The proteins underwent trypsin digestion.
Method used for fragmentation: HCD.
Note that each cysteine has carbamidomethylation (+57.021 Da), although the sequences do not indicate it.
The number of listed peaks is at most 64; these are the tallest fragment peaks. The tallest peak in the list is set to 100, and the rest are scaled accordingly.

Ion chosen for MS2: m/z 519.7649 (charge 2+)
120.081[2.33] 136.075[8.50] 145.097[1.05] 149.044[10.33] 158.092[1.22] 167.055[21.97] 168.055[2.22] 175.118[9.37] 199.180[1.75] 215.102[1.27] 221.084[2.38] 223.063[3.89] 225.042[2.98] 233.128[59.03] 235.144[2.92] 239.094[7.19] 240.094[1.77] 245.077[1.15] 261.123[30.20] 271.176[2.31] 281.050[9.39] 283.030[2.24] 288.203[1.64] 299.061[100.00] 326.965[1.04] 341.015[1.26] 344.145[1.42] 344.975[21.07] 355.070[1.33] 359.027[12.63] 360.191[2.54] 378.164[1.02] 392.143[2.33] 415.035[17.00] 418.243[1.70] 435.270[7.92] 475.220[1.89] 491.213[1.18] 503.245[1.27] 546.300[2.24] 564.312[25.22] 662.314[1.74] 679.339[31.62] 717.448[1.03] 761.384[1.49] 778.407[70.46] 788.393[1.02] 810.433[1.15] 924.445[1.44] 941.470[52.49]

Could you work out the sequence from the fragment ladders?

A neutral mass of 1037.515 Da follows from the precursor at m/z 519.7649 with charge 2+.

With water plus a proton (19.018) as the starting point, the y ladder from the C-terminus reads:
y1 175.118: +156.100 = R
y2 288.203: +113.085 = L/I
y3 435.270: +147.067 = F
y4 564.312: +129.042 = E
y5 679.339: +115.027 = D
y6 778.407: +99.068 = V
y7 941.470: +163.063 = Y
End of the y ladder to MH+: 97.05 = P

b series (read from the N-terminus; start 1.007, a proton):
b2 261.123: +260.116 = a mass that would fit L/I + M(+15.99), or P + Y
b3 360.191: +99.068 = V
b4 475.220: +115.029 = D

The spectrum matches PYVDEFLR, whose calculated mass is 1037.518 Da. Note that the steps do not separate L from I.

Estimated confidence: 99%
What each peak is: 120.081 is Imm-F; 136.075 is Imm-Y; 158.092 is y1-NH3; 175.118 is y1; 215.102 is internal VD; 233.128 is a2; 245.077 is internal DE; 261.123 is b2; 271.176 is y2-NH3; 288.203 is y2; 344.145 is internal VDE; 360.191 is b3; 378.164 is internal YVD; 392.143 is internal DEF; 418.243 is y3-NH3; 435.270 is y3; 475.220 is b4; 491.213 is internal VDEF; 546.300 is y4-H2O; 564.312 is y4; 662.314 is y5-NH3; 679.339 is y5; 761.384 is y6-NH3; 778.407 is y6; 924.445 is y7-NH3; 941.470 is y7